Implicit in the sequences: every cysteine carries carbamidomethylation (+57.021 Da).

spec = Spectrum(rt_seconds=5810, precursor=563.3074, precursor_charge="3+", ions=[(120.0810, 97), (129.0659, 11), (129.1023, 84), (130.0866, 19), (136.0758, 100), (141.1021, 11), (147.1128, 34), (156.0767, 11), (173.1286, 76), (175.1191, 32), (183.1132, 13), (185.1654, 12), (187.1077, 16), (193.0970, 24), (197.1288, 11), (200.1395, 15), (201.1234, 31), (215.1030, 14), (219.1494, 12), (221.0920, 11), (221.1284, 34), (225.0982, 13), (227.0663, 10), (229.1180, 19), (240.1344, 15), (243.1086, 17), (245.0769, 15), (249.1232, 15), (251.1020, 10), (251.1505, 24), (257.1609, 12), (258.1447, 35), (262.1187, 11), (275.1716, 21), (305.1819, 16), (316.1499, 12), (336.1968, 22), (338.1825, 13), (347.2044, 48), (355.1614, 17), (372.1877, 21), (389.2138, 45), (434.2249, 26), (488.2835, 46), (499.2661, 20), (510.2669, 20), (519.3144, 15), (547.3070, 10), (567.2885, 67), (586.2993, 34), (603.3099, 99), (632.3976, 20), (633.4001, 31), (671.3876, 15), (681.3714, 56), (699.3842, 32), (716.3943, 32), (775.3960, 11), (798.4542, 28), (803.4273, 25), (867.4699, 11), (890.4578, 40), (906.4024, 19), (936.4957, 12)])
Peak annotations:
ion	m/z
y1 +K	147.11
y2 +Q	275.17
y3 +N	389.21
y4 +V	488.28
y5 +D	603.31
y6 +L	716.39
y7 +S	803.43
y8 +S	890.46
b2 +TF	249.12
b4 +LH	499.27
b5 +S	586.30
b6 +I	699.38
b7 +V	798.45
y1-H2O	129.10
y1-NH3	130.09
y2-H2O	257.16
y2-NH3	258.14
y3-NH3	372.19
b6-H2O	681.37
b8-H2O	867.47
a2	221.13
a6	671.39
SI-CO internal	173.13
SI-H2O internal	183.11
VS internal	187.11
SI internal	201.12
DV internal	215.10
HS internal	225.10
LD internal	229.12
NQ internal	243.11
LH internal	251.15
SLD internal	316.15
LHS internal	338.18
Imm-F	120.08
Top hit: TFLHSIVSSLDVNQK [firm]
Chemical formula: C75H122N20O24
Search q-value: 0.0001
Precursor neutral mass: 1686.900 Da
Residues the ladder does not order: T1-F2, L3-H4

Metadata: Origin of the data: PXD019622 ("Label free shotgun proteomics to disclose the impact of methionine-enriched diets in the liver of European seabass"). Species of origin: Dicentrarchus labrax. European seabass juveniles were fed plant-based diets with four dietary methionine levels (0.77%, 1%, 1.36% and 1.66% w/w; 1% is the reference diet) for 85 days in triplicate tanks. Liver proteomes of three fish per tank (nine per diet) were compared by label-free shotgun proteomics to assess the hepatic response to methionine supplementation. The sample: material: liver; time: 85 days of feeding. The proteins had been digested by trypsin. Spectra from Q Exactive.